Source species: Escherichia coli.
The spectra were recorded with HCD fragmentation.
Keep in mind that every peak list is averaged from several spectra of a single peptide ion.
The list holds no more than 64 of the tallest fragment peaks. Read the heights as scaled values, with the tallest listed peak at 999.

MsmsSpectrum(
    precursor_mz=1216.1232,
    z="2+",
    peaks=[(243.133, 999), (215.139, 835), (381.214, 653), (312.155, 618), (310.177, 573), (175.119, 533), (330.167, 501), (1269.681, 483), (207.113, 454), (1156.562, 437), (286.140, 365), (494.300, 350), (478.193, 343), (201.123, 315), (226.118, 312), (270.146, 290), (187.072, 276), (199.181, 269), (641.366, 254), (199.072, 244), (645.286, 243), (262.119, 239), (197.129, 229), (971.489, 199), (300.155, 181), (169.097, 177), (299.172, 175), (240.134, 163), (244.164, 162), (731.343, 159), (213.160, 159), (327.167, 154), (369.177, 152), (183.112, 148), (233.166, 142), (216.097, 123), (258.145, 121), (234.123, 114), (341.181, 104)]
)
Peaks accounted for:
- internal SL-H2O, 183.112
- internal N[+0.9840]A, 187.072
- internal SL, 201.123
- a2, 215.139
- internal QS, 216.097
- internal NF-CO, 234.123
- internal AVS-H2O, 240.134
- b2, 243.133
- internal AVS, 258.145
- internal NF, 262.119
- internal N[+0.9840]AV, 286.140
- internal LGQ, 299.172
- y2, 310.177
- b3-H2O, 312.155
- b3, 330.167
- y3, 381.214
- internal SENF, 478.193
- y4, 494.300
- y5, 641.366
- b6-H2O, 645.286
- y8, 971.489
- y10, 1156.562
Rank 1: LESFN[+0.9840]AVSSLILGQSENFIAYK 90%
Chemical formula: C111H171N25O36; Share of listed intensity explained: 66%; Bonds covered: 8 of 21; From protein: Nucleoside permease NupC (nupC, P0AFF2); Protein's organism: Escherichia coli; Residues the ladder does not order: L1-E2, F4-L12, G13-Q14, S15-N17, Y21-K22